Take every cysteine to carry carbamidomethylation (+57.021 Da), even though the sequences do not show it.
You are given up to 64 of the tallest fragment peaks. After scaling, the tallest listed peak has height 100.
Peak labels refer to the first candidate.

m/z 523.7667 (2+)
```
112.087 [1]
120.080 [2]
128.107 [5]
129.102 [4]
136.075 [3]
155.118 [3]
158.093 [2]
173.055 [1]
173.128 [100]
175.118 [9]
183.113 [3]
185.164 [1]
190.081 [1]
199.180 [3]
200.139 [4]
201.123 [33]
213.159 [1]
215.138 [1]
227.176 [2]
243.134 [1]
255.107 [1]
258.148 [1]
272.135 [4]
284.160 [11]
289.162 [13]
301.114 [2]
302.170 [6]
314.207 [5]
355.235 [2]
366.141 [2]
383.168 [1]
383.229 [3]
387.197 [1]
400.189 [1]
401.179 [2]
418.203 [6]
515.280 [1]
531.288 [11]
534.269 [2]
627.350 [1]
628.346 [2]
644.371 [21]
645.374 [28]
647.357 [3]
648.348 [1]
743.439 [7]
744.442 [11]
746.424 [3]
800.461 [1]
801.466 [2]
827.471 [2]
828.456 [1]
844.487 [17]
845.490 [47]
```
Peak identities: y1 at 175.118, y2-H2O at 272.135, y5 at 647.357, y6 at 746.424, immonium F at 120.080, y1-NH3 at 158.093, y4 at 534.269, b3 at 301.114, y3 at 387.197, immonium R-NH3 at 112.087, b2 at 173.055, b4 at 400.189
Plausible peptides:
#1 DGQVIFPDR - strong
Mods: none
Formula: C46H71N13O15
Monoisotopic mass: 1045.5193 Da
Precursor mass error: -0.4 ppm
Intensity explained: 8%
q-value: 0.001
Residues the ladder does not order: D1-G2, P7-D8
Likely also present: TVTVLIENR [z=2] - b2 at 201.123, y2 at 289.162, b3 at 302.170, y3 at 418.203, y4 at 531.288, y5 at 644.371, y6 at 743.439, y7 at 844.487

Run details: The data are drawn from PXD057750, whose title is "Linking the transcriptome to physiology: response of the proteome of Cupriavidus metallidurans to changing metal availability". The sample under study is from Cupriavidus metallidurans CH34. The sample: medium: Tris-buffered mineral salt medium with sodium gluconate. Protease used: trypsin. The measurements used Orbitrap Exploris 480 as the mass spectrometer and HCD for fragmentation.